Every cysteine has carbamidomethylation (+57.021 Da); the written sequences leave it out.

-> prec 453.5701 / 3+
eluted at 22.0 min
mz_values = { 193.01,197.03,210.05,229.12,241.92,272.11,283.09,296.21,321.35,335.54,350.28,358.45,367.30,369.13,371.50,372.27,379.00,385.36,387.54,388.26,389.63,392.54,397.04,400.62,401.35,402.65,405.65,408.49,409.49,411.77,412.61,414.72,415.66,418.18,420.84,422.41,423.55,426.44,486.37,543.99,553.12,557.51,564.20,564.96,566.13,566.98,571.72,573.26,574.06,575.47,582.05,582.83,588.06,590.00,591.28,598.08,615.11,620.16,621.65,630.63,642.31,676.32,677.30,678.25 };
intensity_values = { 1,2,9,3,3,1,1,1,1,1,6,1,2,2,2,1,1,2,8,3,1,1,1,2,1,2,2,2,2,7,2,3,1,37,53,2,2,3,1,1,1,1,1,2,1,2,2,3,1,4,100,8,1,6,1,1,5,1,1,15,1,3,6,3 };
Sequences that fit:
1) VPPRDGFFGNPR (prob. 0.90)
Mass error: -0.5 ppm | Explained intensity: 48% | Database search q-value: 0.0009 | Neutral mass: 1357.688 Da | Peptide ends: one end was not made by the enzyme | Order not shown by the fragments: P3-R12
Labelled peaks: 197.03 -> b2, 420.84 -> y11^3, 582.05 -> y10^2, 630.63 -> y11^2

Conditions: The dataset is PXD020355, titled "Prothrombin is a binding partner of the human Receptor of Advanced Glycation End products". Source species: Homo sapiens. Experimental condition: material: plasma; extract: pull-down eluate, SDS-PAGE gel band, trypsin and chymotrypsin in-gel digest; fraction: gel spot 36. Digestion was done with trypsin. Mass spectrometer: LTQ Orbitrap. Fragmentation method: CID. Fragments were measured at unit resolution, so match them within 0.5 m/z.